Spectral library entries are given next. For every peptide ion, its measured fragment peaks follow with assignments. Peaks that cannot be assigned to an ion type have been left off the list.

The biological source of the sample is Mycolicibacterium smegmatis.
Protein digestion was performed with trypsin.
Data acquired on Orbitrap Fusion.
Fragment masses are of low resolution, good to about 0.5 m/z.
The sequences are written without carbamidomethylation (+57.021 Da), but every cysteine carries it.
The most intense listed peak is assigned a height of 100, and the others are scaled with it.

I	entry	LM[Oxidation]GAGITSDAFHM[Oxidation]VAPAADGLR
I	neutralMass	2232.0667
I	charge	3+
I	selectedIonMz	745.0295
peak_mz	Abundance [%]	annotation
173.2	16	y3++
175.1	28	y1
243.2	17	b2-H2O
261.1	60	b2
288.1	31	y2
300.2	29	b3-H2O
318.2	57	b3
345.3	95	y3
442.2	17	y4-H2O
460.2	33	y4
577.4	51	y11++
602.4	24	y6
686.3	32	y13++
699.4	100	y7
700.4	26	y7 isotope
770.4	81	y8
771.4	19	y8 isotope
838.1	59	y16++
869.5	59	y9
870.5	21	y9 isotope
922.9	24	y18++
958.6	26	y19++
987.3	83	y20++
1016.6	31	y10
1153.6	17	y11
$$$$
Estimated confidence: 99%